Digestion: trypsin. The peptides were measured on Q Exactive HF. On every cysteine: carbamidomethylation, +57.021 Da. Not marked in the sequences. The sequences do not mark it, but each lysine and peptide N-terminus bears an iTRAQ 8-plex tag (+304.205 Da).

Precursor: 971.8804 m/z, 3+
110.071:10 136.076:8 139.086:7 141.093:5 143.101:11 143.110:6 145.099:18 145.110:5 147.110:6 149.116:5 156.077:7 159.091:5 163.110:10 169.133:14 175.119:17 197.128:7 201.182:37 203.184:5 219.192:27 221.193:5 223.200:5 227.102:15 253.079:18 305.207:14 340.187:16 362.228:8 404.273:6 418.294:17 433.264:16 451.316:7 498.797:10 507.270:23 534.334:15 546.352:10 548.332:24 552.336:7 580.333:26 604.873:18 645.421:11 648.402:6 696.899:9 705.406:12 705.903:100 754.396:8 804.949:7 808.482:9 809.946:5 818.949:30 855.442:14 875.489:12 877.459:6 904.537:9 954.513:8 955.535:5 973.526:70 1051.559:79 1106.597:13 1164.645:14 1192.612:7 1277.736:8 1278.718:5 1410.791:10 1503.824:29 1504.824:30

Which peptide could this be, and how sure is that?
- SDKGVISDPELLPVTSMTFLR	confident

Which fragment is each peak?
ion	m/z
internal-PV-28	169.133
y1	175.119
internal-PV	197.128
internal-PE	227.102
internal-PEL	340.187
b4^2	498.797
b2	507.270
b5^2	548.332
b6^2	604.873
b7^2	648.402
b8-18^2	696.899
b8^2	705.903
y6	754.396
b10-18^2	809.946
b10^2	818.949
y7	855.442
b11^2	875.489
y8	954.513
y9	1051.559
y10	1164.645
y11	1277.736
b8	1410.791
y13	1503.824
y13 iso1	1504.824

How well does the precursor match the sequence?
Theoretical m/z 971.8787; mass error +1.8 ppm.

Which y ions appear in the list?
y1, y6, y7, y8, y9, y10, y11 and y13.